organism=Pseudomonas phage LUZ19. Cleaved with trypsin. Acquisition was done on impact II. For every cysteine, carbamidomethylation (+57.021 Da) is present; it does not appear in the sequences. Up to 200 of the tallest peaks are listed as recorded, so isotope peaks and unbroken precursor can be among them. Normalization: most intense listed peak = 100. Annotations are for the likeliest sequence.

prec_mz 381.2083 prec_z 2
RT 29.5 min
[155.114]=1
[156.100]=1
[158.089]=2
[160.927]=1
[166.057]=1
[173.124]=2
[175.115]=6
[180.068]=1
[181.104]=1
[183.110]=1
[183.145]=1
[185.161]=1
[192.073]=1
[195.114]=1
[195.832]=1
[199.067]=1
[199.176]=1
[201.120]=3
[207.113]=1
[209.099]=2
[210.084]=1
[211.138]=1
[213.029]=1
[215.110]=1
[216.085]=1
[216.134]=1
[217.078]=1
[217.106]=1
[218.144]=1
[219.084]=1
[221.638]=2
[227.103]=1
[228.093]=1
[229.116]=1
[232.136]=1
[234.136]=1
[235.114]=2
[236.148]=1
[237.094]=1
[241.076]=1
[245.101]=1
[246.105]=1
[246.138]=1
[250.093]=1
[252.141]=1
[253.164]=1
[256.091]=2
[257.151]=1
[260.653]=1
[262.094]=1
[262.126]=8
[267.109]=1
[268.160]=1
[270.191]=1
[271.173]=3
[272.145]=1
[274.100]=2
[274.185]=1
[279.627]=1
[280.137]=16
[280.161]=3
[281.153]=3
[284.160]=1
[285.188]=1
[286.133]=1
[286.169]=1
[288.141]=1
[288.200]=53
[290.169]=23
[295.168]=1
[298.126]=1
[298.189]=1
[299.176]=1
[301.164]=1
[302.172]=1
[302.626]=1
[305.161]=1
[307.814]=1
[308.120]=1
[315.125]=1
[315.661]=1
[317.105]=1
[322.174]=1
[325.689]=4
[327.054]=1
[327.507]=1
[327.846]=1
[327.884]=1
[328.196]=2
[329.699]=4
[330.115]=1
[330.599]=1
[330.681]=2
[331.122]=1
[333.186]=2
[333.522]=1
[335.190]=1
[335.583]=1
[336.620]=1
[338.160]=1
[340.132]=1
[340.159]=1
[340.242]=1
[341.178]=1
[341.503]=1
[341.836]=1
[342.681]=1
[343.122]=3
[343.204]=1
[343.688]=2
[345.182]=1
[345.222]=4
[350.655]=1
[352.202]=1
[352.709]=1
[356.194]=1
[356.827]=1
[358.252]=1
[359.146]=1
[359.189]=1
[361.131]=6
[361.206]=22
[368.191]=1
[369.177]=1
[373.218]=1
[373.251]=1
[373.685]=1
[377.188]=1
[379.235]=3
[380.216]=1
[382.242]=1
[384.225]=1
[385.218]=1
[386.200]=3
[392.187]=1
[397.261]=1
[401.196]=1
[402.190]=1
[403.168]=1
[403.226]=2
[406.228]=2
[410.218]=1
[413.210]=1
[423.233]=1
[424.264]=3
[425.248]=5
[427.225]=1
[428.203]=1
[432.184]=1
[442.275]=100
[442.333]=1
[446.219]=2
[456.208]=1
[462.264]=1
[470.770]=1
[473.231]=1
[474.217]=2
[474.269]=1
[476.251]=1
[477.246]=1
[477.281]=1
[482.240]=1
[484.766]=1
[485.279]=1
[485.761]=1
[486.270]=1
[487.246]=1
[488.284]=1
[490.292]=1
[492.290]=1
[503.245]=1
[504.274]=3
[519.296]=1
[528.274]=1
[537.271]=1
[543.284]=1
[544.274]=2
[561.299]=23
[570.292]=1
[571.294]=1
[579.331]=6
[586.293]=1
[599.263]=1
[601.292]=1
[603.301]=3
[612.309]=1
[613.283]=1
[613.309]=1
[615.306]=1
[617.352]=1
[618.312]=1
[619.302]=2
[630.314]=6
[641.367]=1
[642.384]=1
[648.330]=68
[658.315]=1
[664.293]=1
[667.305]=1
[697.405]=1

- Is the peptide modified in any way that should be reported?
  No, none to report.

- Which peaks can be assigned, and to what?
  158.089 is y1-NH3, 173.124 is a2, 175.115 is y1, 183.110 is b2-H2O, 201.120 is b2, 217.078 is int. TD, 229.116 is int. DI, 246.105 is int. SGT, 256.091 is int. GTD-H2O, 270.191 is y2-H2O, 271.173 is y2-NH3, 272.145 is y5-H2O^2, 274.100 is int. GTD, 281.153 is y5^2, 288.200 is y2, 315.661 is y6-H2O^2, 341.178 is b4-H2O, 359.189 is b4, 361.131 is int. SGTD, 385.218 is y3-H2O, 386.200 is y3-NH3, 403.226 is y3, 446.219 is a5, 456.208 is b5-H2O, 474.217 is b5, 486.270 is y4-H2O, 487.246 is y4-NH3, 504.274 is y4, 543.284 is y5-H2O, 544.274 is y5-NH3, 561.299 is y5, 630.314 is y6-H2O, 648.330 is y6

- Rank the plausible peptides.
  ISGTDIR (confidence 99%)

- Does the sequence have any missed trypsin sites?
  No site was missed.

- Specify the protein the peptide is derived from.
  Internal virion protein (gp36, A9J7C3), residues 722 to 728.

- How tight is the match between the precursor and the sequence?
  Theoretical m/z 381.2112; mass error -7.7 ppm.

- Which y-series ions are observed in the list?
  y1, y2, y3, y4, y5 and y6.